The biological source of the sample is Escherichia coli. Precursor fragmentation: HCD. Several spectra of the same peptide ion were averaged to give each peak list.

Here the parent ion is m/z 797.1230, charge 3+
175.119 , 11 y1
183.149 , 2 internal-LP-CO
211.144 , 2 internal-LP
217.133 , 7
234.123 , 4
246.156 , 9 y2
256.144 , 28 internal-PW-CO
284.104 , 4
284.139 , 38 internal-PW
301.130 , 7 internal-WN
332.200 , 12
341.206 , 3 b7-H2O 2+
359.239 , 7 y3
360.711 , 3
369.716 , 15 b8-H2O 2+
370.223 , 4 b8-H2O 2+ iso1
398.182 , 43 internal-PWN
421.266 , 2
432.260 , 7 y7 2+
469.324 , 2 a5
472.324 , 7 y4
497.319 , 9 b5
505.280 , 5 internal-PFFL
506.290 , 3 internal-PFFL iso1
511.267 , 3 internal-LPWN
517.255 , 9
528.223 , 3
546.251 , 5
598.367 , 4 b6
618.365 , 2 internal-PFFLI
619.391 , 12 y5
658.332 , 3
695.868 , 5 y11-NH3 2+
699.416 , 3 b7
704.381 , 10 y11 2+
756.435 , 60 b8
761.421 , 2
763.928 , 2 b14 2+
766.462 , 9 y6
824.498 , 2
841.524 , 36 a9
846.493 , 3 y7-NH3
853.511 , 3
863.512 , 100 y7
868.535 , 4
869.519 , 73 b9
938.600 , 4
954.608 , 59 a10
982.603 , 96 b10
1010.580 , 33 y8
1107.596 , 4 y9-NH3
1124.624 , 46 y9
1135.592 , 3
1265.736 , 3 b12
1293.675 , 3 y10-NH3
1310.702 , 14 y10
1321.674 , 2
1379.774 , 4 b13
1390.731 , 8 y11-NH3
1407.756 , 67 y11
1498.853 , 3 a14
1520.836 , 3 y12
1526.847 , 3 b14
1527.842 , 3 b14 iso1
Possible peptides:
1) RALGVTTGILPWNFPFFLIAR | 99%
Modifications: none
Matched intensity: 92%
Bond coverage: 16 of 20
Order not shown by the fragments: R1-V5